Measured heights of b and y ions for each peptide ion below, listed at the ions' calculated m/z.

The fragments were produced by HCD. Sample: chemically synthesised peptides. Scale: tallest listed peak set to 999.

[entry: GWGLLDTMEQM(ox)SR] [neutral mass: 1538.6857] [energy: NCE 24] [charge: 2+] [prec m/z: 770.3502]
175.119   108 y1
244.108   245 b2
262.151   96 y2
301.130   584 b3
409.186   83 y3
414.214   330 b4
527.298   213 b5
537.245   165 y4
563.747   68 y9^2
620.289   53 y10^2
642.325   72 b6
648.800   101 y11^2
666.288   272 y5
743.372   49 b7
797.328   335 y6
874.413   40 b8
898.376   464 y7
1013.403   999 y8
1126.487   905 y9
1239.571   75 y10
1296.592   245 y11

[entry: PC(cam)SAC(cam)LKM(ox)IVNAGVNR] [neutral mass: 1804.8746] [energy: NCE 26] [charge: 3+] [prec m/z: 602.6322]
175.119   67 y1
258.091   250 b2
445.252   376 y4
516.289   277 y5
539.248   133 b9^2
559.311   89 y10^2
588.782   94 b10^2
630.332   999 y6
689.275   223 b6
695.868   92 y12^2
729.400   436 y7
731.387   207 y13^2
774.903   954 y14^2
817.370   285 b7
842.484   229 y8
854.918   669 y15^2
989.520   236 y9

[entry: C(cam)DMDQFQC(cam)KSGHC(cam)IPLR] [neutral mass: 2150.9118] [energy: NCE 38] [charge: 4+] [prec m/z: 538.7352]
175.119   455 y1
193.132   27 y3^2
276.065   335 b2
288.203   66 y2
385.256   999 y3
398.218   100 y6^2
407.105   111 b3
426.729   28 y7^2
470.245   62 y8^2
498.340   288 y4
522.132   121 b4
534.293   112 y9^2
614.308   189 y10^2
650.191   82 b5
658.370   538 y5
678.337   31 y11^2
751.871   131 y12^2
795.429   133 y6
852.451   223 y7
939.483   370 y8
1067.578   101 y9
1227.609   89 y10